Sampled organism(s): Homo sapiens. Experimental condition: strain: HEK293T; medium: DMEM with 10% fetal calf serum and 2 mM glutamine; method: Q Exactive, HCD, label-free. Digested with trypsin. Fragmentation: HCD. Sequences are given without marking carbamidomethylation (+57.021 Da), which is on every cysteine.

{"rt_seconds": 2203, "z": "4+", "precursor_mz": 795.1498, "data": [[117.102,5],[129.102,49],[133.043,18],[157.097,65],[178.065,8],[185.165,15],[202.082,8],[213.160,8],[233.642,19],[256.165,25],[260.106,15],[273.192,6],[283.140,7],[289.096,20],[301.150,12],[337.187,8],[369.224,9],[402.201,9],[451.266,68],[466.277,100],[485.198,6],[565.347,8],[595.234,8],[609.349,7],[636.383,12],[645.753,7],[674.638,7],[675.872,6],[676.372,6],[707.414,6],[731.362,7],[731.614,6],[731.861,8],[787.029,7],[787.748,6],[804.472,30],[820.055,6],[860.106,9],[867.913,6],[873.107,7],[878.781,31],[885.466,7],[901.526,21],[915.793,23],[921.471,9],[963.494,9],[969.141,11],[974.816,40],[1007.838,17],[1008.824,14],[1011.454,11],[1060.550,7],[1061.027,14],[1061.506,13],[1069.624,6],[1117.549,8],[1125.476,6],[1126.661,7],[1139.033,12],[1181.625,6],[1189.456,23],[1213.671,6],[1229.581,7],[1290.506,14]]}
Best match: [+43.0058]-LVCQGSEGALGHGVGPHQHSGPAPPAAVPPPR
Match confidence: 0.99
PTMs: carbamylation on the N-terminus
Chemical formula: C137H213N45O41S
Calculated monoisotopic mass: 3176.5686 Da
Precursor error: +0.5 ppm
Explained intensity: 67%
Bonds covered: 17 of 31
Source protein: Egl nine homolog 1 (EGLN1, Q9GZT9)
Taxon: Homo sapiens
Order taken from the database: G5-E7, G8-L10, G11-V14, G15-Q18, S20-G21, P22-A23, P30-R32
What each peak is: 129.102 -> a1 | 133.043 -> immonium C(cam) | 157.097 -> b1 | 233.642 -> y4++ | 256.165 -> b2 | 260.106 -> int VC | 289.096 -> int CQ | 337.187 -> int APPA | 369.224 -> y3 | 451.266 -> y9++ | 466.277 -> y4 | 565.347 -> y5 | 636.383 -> y6 | 675.872 -> y14++ | 676.372 -> y14++ 13C | 707.414 -> y7 | 731.362 -> y30++++ | 731.614 -> y30++++ 13C | 731.861 -> y30++++ 13C2 | 787.748 -> y25+++ | 804.472 -> y8 | 878.781 -> y28+++ | 885.466 -> y18++ | 901.526 -> y9 | 921.471 -> y29+++ | 974.816 -> y30+++ | 1007.838 -> y31+++ | 1060.550 -> y22++ | 1069.624 -> y11 | 1139.033 -> b23++ | 1213.671 -> y13
Another precursor seems to contribute: NSVTPDM[+15.9949]MEEMYK (2+), giving 202.082 -> b2 | 301.150 -> b3 | 402.201 -> b4 | 1189.456 -> y9 | 1290.506 -> y10